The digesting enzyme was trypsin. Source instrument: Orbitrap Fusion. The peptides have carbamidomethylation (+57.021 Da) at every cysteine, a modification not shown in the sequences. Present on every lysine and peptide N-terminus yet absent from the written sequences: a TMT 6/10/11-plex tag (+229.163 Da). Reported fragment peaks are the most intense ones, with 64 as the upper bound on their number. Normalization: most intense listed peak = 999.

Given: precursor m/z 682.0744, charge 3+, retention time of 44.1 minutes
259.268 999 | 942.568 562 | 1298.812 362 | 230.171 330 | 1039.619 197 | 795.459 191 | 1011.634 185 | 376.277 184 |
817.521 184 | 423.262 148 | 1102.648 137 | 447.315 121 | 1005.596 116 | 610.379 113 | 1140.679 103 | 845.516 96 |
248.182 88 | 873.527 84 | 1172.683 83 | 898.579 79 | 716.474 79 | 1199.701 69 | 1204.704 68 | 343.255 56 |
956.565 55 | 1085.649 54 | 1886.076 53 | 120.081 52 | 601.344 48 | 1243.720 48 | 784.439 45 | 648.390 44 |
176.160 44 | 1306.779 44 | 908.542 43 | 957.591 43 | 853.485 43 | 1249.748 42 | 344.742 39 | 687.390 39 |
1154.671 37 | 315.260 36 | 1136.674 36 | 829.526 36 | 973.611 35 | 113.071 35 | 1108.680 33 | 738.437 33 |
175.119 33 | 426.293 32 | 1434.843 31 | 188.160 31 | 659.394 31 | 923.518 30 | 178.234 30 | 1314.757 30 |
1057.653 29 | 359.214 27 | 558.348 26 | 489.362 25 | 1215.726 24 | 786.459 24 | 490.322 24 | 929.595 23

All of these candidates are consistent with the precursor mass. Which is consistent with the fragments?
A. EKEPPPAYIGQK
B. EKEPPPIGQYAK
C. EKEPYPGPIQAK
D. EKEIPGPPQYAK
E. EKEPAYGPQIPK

Answer: B (EKEPPPIGQYAK).

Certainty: near certain
Matched peaks: 942.57 = b4, 230.17 = tag ion, 1039.62 = b5, 795.46 = y5, 376.28 = y1, 817.52 = a3, 423.26 = b3 2+, 1102.65 = y8, 447.32 = y2, 1005.60 = y7, 610.38 = y3, 845.52 = b3, 716.47 = b2, 1199.70 = y9, 1306.78 = b8, 908.54 = y6, 1249.75 = b7, 1136.67 = b6, 1108.68 = a6, 738.44 = y4, 1434.84 = b9, 359.21 = b1